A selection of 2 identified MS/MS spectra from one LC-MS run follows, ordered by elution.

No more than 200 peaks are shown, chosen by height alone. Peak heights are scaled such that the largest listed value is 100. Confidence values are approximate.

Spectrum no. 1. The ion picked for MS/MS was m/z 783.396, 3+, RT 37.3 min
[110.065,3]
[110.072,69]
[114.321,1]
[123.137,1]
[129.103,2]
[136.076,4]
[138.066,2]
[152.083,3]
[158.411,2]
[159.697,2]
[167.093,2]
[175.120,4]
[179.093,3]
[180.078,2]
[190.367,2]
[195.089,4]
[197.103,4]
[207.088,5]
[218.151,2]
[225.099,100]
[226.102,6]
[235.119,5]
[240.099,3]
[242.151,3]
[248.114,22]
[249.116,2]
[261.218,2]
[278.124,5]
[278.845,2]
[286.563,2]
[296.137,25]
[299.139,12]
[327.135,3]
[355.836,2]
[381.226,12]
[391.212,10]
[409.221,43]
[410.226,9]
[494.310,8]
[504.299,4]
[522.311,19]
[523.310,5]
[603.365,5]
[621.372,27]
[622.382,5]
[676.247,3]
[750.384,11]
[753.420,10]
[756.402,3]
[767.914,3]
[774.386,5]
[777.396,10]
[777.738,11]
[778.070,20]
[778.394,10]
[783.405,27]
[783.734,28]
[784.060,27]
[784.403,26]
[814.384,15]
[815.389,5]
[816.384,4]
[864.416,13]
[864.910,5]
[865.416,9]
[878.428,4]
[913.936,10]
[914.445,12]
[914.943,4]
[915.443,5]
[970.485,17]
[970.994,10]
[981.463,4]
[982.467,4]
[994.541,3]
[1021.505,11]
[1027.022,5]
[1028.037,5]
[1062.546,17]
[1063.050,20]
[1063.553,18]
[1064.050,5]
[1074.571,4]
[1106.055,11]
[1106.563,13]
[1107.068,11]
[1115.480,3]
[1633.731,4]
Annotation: y1 (175.120), y6 (814.384), y14++ (864.416), y15++ (913.936), y16++ (970.485), y17++ (1027.022), y18++ (1062.546), y19++ (1106.055), b2 (225.099), b3 (296.137), b4 (409.221), b5 (522.311), b6 (621.372), b14++ (767.914), y6-CH4SO (750.384), b2-H2O (207.088), b3-H2O (278.124), b4-H2O (391.212), b5-H2O (504.299), b6-H2O (603.365), a2 (197.103), a4 (381.226), a5 (494.310), parent-H2O+++ (777.396), imm(H) (110.072), imm(Y) (136.076), b2 isotope (226.102), b4 isotope (410.226), y6 isotope (815.389), y14++ isotope (864.910), y14++ 2nd isotope (865.416), y15++ isotope (914.445), y15++ 2nd isotope (914.943), y15++ 3rd isotope (915.443), y16++ isotope (970.994), y18++ isotope (1063.050), y18++ 2nd isotope (1063.553), y18++ 3rd isotope (1064.050), y19++ isotope (1106.563), y19++ 2nd isotope (1107.068)
Possible sequences:
1. HSAIIVPSYRPTPDYETVM[Oxidation]R	strong, 90%
PTMs: oxidation on M19
Formula: C104H162N28O32S
Monoisotopic mass: 2347.1631 Da
From protein: Tyrosine-protein phosphatase non-receptor type 14 (PTPN14, Q15678)
Order not fixed by the main ion series: P7-D14, Y15-M19

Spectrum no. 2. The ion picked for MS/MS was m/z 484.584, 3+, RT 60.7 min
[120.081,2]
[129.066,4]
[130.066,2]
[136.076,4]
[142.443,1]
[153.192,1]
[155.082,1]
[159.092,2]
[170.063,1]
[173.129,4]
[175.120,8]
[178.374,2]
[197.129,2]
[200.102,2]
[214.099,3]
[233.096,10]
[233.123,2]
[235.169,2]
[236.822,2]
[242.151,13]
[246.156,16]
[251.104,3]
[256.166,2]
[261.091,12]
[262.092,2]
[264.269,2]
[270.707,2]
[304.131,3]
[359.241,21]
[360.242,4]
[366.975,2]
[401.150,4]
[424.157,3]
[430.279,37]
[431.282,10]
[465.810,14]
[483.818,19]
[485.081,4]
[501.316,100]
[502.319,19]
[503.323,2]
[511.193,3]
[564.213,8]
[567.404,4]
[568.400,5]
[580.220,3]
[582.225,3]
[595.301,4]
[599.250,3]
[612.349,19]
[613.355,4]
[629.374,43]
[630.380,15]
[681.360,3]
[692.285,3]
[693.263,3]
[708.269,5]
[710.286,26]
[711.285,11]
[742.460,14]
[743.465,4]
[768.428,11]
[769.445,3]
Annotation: y1 (175.120), y2 (246.156), y3 (359.241), y4 (430.279), y5 (501.316), y6 (629.374), y7 (742.460), b2 (261.091), b3 (424.157), b4 (511.193), b5 (582.225), b6 (710.286), y6-NH3 (612.349), b5-H2O (564.213), b6-NH3 (693.263), a2 (233.096), internal-AQ (200.102), internal-QL (242.151), internal-YS (251.104), internal-AAL (256.166), imm(Y) (136.076), b2 isotope (262.092), y3 isotope (360.242), y4 isotope (431.282), y5 isotope (502.319), y5 2nd isotope (503.323), y6-NH3 isotope (613.355), y6 isotope (630.380), b6 isotope (711.285), y7 isotope (743.465)
Possible sequences:
1. MEYSAQLQAALAR	very strong, 99%
PTMs: none
Formula: C62H102N18O20S
Monoisotopic mass: 1450.7238 Da
From protein: Tyrosine-protein phosphatase non-receptor type 14 (PTPN14, Q15678)
Order not fixed by the main ion series: M1-E2

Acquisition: The specimen is from Homo sapiens. Digested with trypsin. Acquired with HCD fragmentation.